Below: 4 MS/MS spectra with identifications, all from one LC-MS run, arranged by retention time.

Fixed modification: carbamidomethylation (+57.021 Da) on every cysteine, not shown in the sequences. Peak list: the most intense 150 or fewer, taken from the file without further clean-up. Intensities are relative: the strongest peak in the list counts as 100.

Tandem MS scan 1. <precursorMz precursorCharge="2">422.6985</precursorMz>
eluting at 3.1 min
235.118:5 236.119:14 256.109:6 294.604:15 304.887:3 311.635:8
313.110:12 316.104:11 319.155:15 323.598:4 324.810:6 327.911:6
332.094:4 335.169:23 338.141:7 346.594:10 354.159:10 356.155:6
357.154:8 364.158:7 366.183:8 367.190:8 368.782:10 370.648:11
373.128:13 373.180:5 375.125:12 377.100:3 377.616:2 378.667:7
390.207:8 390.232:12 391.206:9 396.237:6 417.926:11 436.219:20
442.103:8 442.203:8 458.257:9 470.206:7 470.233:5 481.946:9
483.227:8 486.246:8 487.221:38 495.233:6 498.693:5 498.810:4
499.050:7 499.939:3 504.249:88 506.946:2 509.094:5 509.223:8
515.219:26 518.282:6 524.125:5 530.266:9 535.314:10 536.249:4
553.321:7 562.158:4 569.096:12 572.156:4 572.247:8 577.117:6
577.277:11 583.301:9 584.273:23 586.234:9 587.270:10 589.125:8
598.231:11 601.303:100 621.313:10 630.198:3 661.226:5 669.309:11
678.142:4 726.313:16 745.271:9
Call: ENPNGSAR (90%)
Protein: Phosphoribosylformylglycinamidine synthase subunit PurQ (purQ, Q9A5F3)
Ion assignments:
y4+: 390.207
y5+ +N: 504.249
y6+ +P: 601.303
y4-NH3+: 373.180
y5-H2O+: 486.246
y5-NH3+: 487.221
y6-H2O+: 583.301
y6-NH3+: 584.273
internal-PNGS: 356.155

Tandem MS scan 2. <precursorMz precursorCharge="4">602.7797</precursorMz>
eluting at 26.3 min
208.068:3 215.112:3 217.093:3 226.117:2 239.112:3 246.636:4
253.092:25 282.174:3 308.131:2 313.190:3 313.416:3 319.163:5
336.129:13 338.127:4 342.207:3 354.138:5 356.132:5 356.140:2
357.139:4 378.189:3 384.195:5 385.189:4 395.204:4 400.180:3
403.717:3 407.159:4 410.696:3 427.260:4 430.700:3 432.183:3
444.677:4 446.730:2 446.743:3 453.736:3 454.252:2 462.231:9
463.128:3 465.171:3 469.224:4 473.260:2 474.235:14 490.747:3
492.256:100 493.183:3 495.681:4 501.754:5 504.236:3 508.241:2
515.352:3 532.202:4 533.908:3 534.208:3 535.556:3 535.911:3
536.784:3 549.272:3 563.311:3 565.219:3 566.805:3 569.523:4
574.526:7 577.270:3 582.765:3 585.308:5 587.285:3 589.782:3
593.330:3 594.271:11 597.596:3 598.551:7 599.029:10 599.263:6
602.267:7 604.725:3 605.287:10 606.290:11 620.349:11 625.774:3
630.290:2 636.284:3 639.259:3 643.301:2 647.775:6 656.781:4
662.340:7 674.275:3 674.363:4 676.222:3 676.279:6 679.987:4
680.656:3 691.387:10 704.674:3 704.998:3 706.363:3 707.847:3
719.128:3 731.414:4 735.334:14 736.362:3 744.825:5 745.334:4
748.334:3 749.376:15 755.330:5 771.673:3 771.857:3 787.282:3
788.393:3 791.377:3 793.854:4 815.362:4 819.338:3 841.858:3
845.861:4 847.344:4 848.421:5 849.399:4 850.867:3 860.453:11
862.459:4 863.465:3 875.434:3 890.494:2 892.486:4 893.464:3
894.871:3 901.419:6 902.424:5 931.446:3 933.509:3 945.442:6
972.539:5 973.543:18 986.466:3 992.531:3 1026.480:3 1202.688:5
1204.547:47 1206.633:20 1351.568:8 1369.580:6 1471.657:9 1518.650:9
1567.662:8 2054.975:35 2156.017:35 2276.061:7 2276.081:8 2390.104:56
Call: DHTPRPSSFGDDGFSNAKPYGR (99%)
Protein: DEAD-box RNA helicase-like protein (CCNA_01546, A0A0H3C896)
Ion assignments:
y3+ +YGR: 395.204
y4+ +P: 492.256
y4++: 246.636
y5+ +K: 620.349
y6+ +A: 691.387
y8++ +SN: 446.730
y11++ +DGF: 606.290
y17++: 901.419
y19+ +PR: 2054.975
y20+ +T: 2156.017
b2+ +DH: 253.092
b3+ +T: 354.138
b7+: 791.377
b11++: 599.263
b12++ +D: 656.781
b13+ +G: 1369.580
b17++: 894.871
y2-NH3+: 215.112
y6-NH3+: 674.363
y7-NH3+: 788.393
y8-NH3+: 875.434
y21-NH3+: 2276.061
b3-H2O+: 336.129
b4-H2O++: 217.093
b8-H2O++: 430.700
b9-H2O++: 504.236
b12-H2O++: 647.775
b13-H2O+: 1351.568
b13-H2O++: 676.279
b16-NH3++: 850.867
precursor++: 1204.547
internal-SFGD: 407.159

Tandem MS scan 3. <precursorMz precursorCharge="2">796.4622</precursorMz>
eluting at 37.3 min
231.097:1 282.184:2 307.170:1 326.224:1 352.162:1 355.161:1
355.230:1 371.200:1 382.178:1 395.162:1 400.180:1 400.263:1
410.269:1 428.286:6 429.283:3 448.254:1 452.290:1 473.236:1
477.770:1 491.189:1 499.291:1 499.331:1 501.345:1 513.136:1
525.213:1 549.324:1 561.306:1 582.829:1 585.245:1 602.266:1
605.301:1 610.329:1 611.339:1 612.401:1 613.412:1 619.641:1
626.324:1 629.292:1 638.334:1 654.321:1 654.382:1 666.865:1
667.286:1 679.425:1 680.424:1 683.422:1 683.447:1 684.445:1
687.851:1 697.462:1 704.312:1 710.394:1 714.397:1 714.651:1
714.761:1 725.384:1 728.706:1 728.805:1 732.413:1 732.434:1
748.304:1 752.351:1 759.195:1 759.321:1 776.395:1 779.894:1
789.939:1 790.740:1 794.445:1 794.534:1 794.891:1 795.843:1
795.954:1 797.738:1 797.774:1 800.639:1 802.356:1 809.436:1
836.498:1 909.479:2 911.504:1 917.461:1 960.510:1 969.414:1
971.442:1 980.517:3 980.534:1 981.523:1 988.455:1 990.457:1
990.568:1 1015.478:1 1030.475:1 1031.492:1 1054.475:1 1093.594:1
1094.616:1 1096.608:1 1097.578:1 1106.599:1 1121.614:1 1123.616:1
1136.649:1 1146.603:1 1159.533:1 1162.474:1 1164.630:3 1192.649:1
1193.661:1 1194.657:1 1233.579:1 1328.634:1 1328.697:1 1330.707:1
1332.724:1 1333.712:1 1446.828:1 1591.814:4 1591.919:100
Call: AGRPALLDDAIAPALK (90%)
Protein: NrtR DNA-binding winged helix domain-containing protein (CCNA_01517, A0A0H3C851)
Ion assignments:
y4+: 428.286
y5+ +A: 499.331
y6+ +I: 612.401
y7+ +A: 683.447
y13++: 654.382
y14++ +R: 732.434
b7+: 679.425
b8+ +D: 794.445
b9+ +D: 909.479
b10+ +A: 980.517
b11+ +I: 1093.594
b12+ +A: 1164.630
b12++: 582.829
b14+ +PA: 1332.724
b14++: 666.865
y9-H2O++: 448.254
y14-NH3+: 1446.828
b6-NH3+: 549.324
b15-H2O++: 714.397
a12+: 1136.649
precursor+: 1591.919
b10+ M+1: 981.523
Probable co-eluting peptide: DGNIAMPFVSSGLKR/2 at m/z 796.41, with b4+ 400.180, y9+ 990.568, y10+ 1121.614, y11+ 1192.649

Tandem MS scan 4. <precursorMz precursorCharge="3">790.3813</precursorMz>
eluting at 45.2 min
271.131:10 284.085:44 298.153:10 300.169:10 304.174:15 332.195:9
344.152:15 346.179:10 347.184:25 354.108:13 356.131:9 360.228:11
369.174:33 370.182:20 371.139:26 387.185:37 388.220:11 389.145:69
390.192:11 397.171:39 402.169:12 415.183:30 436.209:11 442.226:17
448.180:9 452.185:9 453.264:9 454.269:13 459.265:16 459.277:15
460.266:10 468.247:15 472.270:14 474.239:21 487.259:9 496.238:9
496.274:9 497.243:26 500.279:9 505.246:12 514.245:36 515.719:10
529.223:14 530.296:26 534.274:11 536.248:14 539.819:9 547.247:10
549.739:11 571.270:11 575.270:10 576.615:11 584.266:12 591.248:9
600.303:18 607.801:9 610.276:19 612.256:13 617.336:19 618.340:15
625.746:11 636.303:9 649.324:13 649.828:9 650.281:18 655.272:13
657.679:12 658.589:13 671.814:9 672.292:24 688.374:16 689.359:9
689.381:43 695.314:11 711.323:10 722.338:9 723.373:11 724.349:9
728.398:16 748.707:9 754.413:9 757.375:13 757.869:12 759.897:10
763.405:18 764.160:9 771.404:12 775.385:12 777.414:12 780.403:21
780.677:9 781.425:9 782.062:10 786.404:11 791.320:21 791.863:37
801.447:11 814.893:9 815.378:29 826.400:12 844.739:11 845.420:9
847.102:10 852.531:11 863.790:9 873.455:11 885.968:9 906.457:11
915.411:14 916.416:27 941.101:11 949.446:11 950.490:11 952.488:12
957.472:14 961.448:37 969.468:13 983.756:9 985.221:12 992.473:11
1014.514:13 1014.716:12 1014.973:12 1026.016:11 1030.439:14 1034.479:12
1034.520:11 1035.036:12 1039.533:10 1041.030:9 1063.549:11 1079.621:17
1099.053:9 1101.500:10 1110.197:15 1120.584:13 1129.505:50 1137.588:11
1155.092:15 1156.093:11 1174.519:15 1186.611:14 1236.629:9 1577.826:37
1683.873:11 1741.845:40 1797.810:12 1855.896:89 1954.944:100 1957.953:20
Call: EGDIVNIDVTAIVDGWHGDTSR (90%)
Protein: Methionine aminopeptidase (map, A0A0H3C9X3)
Ion assignments:
y8+: 915.411
y9+ +D: 1030.439
y9++: 515.719
y10+ +V: 1129.505
y14++: 757.375
y15++ +D: 814.893
y16+ +I: 1741.845
y17+ +N: 1855.896
y18+ +V: 1954.944
y19++ +I: 1034.520
b4+: 415.183
b5+ +V: 514.245
y3-NH3+: 346.179
y6-NH3+: 655.272
y18-NH3++: 969.468
y19-NH3++: 1026.016
b3-H2O+: 284.085
b4-H2O+: 397.171
b5-H2O+: 496.238
b6-H2O+: 610.276
b7-H2O+: 723.373
b7-NH3+: 724.349
a4+: 387.185

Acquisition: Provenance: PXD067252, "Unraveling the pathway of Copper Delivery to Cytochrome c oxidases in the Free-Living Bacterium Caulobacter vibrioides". The sample was sourced from Caulobacter vibrioides NA1000. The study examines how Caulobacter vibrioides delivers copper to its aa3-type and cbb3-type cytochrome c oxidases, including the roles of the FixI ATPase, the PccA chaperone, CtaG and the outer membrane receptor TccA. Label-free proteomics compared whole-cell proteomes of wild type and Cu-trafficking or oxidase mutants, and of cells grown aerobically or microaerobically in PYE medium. Sample conditions: strain: NA1000; material: whole cells. The peptides come from proteins digested with trypsin. Mass spectrometer: timsTOF Pro.